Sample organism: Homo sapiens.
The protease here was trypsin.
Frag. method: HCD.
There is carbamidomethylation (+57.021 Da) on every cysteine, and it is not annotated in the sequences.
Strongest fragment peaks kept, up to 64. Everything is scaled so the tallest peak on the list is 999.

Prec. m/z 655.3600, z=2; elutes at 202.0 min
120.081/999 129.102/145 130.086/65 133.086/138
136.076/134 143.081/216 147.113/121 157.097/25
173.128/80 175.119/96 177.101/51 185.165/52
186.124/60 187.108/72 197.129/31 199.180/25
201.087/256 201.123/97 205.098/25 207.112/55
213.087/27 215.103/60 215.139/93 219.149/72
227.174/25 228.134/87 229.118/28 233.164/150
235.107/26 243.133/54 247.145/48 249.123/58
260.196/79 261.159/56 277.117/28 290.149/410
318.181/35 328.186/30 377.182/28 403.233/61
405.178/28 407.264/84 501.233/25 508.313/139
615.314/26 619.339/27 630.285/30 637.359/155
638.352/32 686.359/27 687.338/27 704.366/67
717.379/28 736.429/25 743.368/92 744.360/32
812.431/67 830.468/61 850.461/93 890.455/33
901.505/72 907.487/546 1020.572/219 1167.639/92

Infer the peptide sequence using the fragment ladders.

The 2+ precursor ion, m/z 655.3600, has neutral mass 1308.705 Da.

y series read C-terminus first; origin at water plus a proton (19.018):
y1 147.113: +128.095 = K
y2 260.196: +113.083 = L/I
y3 407.264: +147.068 = F
y4 508.313: +101.049 = T
y5 637.359: +129.046 = E
y6 736.429: +99.070 = V
y7 850.461: +114.032 = N
y8 907.487: +57.026 = G
y9 1020.572: +113.085 = L/I
y10 1167.639: +147.067 = F
Step from the final y ion to the whole peptide (MH+): 142.07 = a mass that would fit A + A

Beginning at a proton (1.007), read the b ions from the N-terminus:
b 143.081: +142.074 = a mass that would fit A + A
b 290.149: +147.068 = F
b 403.233: +113.084 = L/I

What the steps support is <142.074>FLGNVETFLK; they leave the rest open. I and L are not distinguished.

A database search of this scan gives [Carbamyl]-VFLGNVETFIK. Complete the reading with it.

- [Carbamyl]-V: calculated 142.074, observed 142.074
Peptide mass: 1308.708 Da (calculated).

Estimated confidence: confident, 99%
Ions assigned:
mz,ion
120.081,immonium F
907.487,y8+
290.149,b2+
1020.572,y9+
143.081,b1+
637.359,y5+
233.164,int(FL-CO)
129.102,y1-H2O+
508.313,y4+
147.113,y1+
201.123,int(VE-CO)
850.461,y7+
1167.639,y10+
407.264,y3+
260.196,y2+
130.086,y1-NH3+
403.233,b3+
249.123,int(TF)
261.159,int(FL)
318.181,int(FLG)
890.455,y8-NH3+
229.118,int(VE)
619.339,y5-H2O+
736.429,y6+